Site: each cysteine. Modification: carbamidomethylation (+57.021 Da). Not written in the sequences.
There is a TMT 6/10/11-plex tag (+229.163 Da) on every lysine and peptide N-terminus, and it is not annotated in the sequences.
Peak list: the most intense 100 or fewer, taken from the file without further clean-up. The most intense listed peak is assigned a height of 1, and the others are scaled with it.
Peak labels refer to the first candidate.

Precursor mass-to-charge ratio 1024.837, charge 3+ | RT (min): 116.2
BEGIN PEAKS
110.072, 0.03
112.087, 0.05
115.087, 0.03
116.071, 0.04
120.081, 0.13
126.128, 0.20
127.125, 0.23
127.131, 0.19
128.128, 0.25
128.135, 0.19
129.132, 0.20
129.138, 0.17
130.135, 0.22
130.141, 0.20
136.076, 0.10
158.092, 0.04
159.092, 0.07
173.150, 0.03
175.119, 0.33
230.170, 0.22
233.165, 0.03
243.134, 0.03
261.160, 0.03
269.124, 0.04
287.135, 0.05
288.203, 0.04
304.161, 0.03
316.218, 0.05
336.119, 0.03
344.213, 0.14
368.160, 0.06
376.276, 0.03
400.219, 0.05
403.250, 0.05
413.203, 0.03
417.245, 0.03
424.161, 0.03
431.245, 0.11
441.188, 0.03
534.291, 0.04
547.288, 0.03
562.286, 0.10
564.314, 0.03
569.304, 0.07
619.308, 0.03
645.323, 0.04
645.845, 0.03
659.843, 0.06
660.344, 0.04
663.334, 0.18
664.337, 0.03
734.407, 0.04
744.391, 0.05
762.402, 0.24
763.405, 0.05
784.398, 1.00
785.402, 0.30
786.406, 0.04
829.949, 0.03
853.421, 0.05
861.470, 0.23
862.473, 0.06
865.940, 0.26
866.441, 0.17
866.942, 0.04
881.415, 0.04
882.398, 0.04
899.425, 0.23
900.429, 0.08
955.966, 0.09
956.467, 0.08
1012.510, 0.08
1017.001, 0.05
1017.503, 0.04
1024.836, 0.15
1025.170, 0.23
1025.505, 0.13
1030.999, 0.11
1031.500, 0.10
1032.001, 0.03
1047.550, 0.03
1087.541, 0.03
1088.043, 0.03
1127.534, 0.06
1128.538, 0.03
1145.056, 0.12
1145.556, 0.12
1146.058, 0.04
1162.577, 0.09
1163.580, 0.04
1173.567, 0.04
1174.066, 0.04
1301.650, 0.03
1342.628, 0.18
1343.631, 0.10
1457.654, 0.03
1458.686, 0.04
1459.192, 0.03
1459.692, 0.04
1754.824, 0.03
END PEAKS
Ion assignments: y1 = 175.119; y2 = 304.161; y3 = 417.245; y4 = 564.314; y6 = 784.398; y7 = 899.425; y8 = 1012.510; y12 = 1342.628; y13 = 1457.654; y16 = 1754.824; y17++ = 955.966; b1 = 344.213; b2 = 431.245; b3 = 562.286; b4 = 663.334; b5 = 762.402; b6 = 861.470; b7 = 1047.550; b8 = 1162.577; b9++ = 659.843; b13++ = 865.940; b17++ = 1030.999; b18++ = 1087.541; b19++ = 1145.056; b20++ = 1173.567; y1-NH3 = 158.092; y2-NH3 = 287.135; y3-NH3 = 400.219; y4-NH3 = 547.288; y7-H2O = 881.415; y7-NH3 = 882.398; b4-H2O = 645.323; b5-H2O = 744.391; b9-NH3 = 1301.650; a1 = 316.218; a2 = 403.250; a3 = 534.291; a5 = 734.407; precursor+++ = 1024.836; int. FL-CO = 233.165; int. EI = 243.134; int. FL = 261.160; int. N[Deamidated]GY = 336.119; int. GYF = 368.160; int. PTVD = 413.203; R-NH3 immonium = 112.087; F immonium = 120.081; Y immonium = 136.076; W immonium = 159.092; whole tag = 230.170; reporter = 126.128; reporter = 127.125; reporter = 127.131; reporter = 128.128; reporter = 128.135; reporter = 129.132; reporter = 129.138; reporter = 130.135; reporter = 130.141; b9++ iso1 = 660.344; b4 iso1 = 664.337; b5 iso1 = 763.405; y6 iso1 = 785.402; y6 iso2 = 786.406; b6 iso1 = 862.473; b13++ iso1 = 866.441; b13++ iso2 = 866.942; y7 iso1 = 900.429; y17++ iso1 = 956.467; precursor+++ iso1 = 1025.170; precursor+++ iso2 = 1025.505; b17++ iso1 = 1031.500; b17++ iso2 = 1032.001; b18++ iso1 = 1088.043; b19++ iso1 = 1145.556; b19++ iso2 = 1146.058; b8 iso1 = 1163.580; b20++ iso1 = 1174.066; y12 iso1 = 1343.631
Assignment: NSMTVVWDRPTVDGGSEIN[Deamidated]GYFLER, probability 99%
Calculated monoisotopic mass: 3071.4861 Da; Intensity explained: 92%; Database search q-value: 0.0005; Protein: Titin (Ttn, A2ASS6); Position in protein: 28869-28893; Order not shown by the fragments: P10-V12, G14-E17

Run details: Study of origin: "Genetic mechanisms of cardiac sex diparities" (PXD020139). The origin of the sample is Mus musculus. Sample details: material: heart; mixed conditions: sexes and strains or genotypes in one TMT set; fraction: 3. Peptides were produced with trypsin as the protease. Which instrument and fragmentation? Q Exactive HF and HCD.